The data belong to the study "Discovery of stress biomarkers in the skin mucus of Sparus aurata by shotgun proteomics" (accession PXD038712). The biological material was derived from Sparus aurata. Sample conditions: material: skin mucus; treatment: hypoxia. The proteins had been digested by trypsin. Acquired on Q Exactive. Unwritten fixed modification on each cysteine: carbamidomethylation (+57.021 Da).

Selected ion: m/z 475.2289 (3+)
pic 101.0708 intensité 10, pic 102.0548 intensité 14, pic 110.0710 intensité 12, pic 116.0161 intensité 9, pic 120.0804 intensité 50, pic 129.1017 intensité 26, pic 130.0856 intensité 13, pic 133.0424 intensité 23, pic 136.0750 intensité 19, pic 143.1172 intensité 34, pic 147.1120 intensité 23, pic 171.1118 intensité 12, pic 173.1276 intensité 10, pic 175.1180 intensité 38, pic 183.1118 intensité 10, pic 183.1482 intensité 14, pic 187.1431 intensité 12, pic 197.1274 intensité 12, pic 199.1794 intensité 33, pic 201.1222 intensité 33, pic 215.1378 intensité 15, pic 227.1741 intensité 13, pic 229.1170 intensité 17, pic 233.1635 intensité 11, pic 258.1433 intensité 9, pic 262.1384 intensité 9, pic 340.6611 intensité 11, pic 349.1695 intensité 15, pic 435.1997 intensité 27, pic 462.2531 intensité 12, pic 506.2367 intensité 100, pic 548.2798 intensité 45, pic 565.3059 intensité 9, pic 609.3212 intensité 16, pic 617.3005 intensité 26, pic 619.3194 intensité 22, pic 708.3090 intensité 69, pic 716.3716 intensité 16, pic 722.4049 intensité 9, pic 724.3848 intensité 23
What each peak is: immonium E 102.05; immonium C(cam) 133.04; immonium Y 136.08; y1 175.12; y3 435.20; y4 506.24; b4 548.28; y5 619.32; b5 708.31; y6 716.37
Proposed peptide: YRLDCPLAMER (prob. 90%)
Modifications: only the fixed ones; Chemical formula: C60H98N18O18S2; Precursor mass error: -7.0 ppm; Bonds covered: 6 of 10; Measured neutral mass: 1422.665 Da